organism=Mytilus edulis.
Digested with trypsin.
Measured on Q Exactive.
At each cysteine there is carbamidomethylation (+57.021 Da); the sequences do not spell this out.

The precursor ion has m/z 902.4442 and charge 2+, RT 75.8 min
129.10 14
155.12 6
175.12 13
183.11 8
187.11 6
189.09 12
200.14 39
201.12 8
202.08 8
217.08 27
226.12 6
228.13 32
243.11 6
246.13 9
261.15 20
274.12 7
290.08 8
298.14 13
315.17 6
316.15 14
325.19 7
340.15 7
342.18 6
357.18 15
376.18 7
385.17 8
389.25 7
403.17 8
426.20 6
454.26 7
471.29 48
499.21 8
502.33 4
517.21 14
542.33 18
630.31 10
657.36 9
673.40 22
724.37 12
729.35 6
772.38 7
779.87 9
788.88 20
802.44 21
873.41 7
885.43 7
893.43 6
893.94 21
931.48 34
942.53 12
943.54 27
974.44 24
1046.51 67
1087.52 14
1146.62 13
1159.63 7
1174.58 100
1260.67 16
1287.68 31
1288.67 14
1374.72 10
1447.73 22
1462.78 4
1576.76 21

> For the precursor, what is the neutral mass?
1802.874 Da. Working: subtract the proton mass 1.00728 from the m/z, then multiply by 2.

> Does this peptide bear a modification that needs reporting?
Modifications to report: none.

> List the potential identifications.
SEVSNISISDDDAPINK - 0.90

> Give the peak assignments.
261.15 = y2; 471.29 = y4; 542.33 = y5; 657.36 = y6; 772.38 = y7; 974.44 = y9; 1087.52 = y10; 217.08 = b2; 316.15 = b3; 630.31 = b6; 129.10 = y1-H2O; 454.26 = y4-NH3; 298.14 = b3-H2O; 385.17 = b4-H2O; 499.21 = b5-H2O; 189.09 = a2; 893.43 = prec-H2O++; 315.17 = internal SNI; 325.19 = internal PIN
Probable co-eluting peptide: NIECLKDEEGNLTIR, 2+, precursor 902.45. Ions: 175.12 = y1; 228.13 = b2; 357.18 = b3; 389.25 = y3; 502.33 = y4; 517.21 = b4; 673.40 = y6; 802.44 = y7; 873.41 = b7; 931.48 = y8; 1046.51 = y9; 1287.68 = y11; 1447.73 = y12; 1576.76 = y13